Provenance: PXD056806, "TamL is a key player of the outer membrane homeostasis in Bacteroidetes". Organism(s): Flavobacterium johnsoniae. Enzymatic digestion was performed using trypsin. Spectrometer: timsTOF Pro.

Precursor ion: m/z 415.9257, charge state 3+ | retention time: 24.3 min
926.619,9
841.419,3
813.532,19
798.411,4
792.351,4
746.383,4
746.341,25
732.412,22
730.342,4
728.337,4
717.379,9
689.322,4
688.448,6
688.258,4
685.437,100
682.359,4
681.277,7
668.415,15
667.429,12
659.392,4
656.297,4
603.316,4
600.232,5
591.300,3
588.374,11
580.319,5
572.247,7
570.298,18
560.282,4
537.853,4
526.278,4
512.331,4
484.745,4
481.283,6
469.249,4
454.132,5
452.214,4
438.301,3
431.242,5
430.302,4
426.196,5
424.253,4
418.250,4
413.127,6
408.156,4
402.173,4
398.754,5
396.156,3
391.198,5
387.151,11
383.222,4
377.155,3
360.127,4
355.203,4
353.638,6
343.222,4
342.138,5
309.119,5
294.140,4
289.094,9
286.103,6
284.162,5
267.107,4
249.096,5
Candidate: TAFIKPSVVKR, probability 0.90
Formula: C58H100N16O14
Calculated monoisotopic mass: 1244.7605 Da
Share of listed intensity explained: 35%
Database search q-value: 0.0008
Protein: Small ribosomal subunit protein bS21 (rpsU, A5FIL0)
Protein positions: 36-46
Residues whose order the peaks leave open: T1-F3, P6-R11
Peak labels: 685.437 y6, 343.222 y6²⁺, 813.532 y7, 926.619 y8, 667.429 y6-H2O, 668.415 y6-NH3, 398.754 y7-NH3²⁺, 284.162 internal-PSV